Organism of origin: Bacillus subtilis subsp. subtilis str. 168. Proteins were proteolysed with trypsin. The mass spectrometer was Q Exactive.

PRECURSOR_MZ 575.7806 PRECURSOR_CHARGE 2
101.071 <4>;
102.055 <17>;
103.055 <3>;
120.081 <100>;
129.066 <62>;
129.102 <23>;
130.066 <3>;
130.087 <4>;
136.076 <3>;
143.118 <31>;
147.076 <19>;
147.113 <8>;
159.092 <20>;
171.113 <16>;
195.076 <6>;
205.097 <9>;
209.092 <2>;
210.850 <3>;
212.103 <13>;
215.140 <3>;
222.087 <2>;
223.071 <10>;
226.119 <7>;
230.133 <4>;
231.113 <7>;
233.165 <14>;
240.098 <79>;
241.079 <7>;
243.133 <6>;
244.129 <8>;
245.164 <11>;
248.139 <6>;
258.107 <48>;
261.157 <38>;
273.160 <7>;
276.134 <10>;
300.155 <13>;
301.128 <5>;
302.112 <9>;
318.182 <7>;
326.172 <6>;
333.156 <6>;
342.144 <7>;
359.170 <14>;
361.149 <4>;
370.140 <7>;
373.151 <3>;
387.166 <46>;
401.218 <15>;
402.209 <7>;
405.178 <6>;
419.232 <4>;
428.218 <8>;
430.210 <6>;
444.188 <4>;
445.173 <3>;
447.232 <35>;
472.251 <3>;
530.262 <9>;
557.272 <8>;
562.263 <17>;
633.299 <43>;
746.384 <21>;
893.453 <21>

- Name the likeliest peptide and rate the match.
  EQFLADWNK
Confidence: 0.99

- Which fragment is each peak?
  120.08 is immonium F, 240.10 is b2-H2O, 258.11 is b2, 387.17 is b3-H2O, 633.30 is y5, 261.16 is y2, 447.23 is y3, 129.10 is y1-H2O, 893.45 is y7, 746.38 is y6, 159.09 is immonium W, 102.06 is a1, 562.26 is y4, 300.16 is internal LAD, 276.13 is internal QF, 302.11 is internal DW, 147.11 is y1, 244.13 is y2-NH3, 241.08 is b2-NH3, 248.14 is internal QF-CO, 430.21 is y3-NH3, 405.18 is b3, 301.13 is internal WN, 130.09 is y1-NH3, 101.07 is immonium Q, 373.15 is internal ADW

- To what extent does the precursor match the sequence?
  The deviation from the calculated m/z of 575.7800 is +1.0 ppm.

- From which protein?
  Transaldolase (tal, P19669), residues 204 to 212.